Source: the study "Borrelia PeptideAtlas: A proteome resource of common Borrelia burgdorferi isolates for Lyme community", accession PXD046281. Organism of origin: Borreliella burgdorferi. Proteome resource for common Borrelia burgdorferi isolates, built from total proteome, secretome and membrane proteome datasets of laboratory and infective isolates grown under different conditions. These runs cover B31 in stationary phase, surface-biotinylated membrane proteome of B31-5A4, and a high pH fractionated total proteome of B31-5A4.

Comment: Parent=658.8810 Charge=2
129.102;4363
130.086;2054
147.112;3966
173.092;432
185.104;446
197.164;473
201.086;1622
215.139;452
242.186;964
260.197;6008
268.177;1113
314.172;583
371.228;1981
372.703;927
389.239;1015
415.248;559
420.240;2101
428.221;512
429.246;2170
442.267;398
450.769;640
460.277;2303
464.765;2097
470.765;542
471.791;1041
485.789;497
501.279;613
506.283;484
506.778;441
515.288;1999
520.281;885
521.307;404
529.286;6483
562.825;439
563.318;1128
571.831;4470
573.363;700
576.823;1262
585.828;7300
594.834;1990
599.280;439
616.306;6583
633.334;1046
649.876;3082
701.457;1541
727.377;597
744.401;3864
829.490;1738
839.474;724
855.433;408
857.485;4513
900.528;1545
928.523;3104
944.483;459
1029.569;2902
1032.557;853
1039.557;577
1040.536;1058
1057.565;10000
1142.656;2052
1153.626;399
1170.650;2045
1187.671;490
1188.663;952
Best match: no confident match